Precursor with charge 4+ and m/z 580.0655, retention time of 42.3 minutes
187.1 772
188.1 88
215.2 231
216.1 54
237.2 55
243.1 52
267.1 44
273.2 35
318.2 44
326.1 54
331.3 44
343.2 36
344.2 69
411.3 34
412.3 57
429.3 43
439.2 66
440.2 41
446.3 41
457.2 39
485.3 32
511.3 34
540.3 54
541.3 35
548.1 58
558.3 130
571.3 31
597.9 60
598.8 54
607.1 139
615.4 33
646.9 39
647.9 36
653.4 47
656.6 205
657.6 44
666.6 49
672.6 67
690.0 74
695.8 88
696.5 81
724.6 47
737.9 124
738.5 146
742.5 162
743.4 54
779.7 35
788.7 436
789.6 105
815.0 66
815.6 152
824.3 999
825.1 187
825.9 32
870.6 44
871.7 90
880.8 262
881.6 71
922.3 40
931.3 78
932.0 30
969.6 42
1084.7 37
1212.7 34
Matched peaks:
y3 331.3
y4 446.3
y8 870.6
y9 969.6
y10 1084.7
y11 1212.7
y11++ 607.1
y12++ 656.6
y13++ 737.9
y15++ 824.3
y16++ 880.8
y17++ 931.3
b2 215.2
b4 343.2
b5 457.2
b6 558.3
y16-H2O++ 871.7
b5-H2O 439.2
b6-H2O 540.3
a2 187.1
y7 or b8 742.5
y14++ or b15++ 788.7
Proposed sequence: DVAGNTLATYVQDVKPAKDAIK - 99%
Modifications: none; Calculated monoisotopic mass: 2316.2325 Da; Share of listed intensity explained: 62%; Cleavages seen: 13 of 21; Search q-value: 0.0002; Protein: SLH domain-containing protein (Ccel_3398, B8I1Q1); Protein's organism: Ruminiclostridium cellulolyticum; Stretches of unproven order: D1-V2, A3-G4, A8-T9, K15-K18, A20-K22

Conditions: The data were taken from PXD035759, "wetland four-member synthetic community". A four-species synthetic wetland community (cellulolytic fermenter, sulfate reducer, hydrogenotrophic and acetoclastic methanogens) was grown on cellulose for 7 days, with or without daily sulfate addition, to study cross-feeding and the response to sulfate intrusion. Experimental condition: organism: Ruminiclostridium cellulolyticum + Desulfovibrio vulgaris + Methanospirillum hungatei + Methanosaeta concilii; strain: H10 + Hildenborough + JF-1 + GP6; material: cells (quad-culture cell pellet); medium: modified VM medium with 10 g/L cellulose. Proteolytic enzyme: trypsin. Instrument = LTQ Orbitrap Elite; fragmentation = HCD. Fragment tolerance: 0.5 m/z.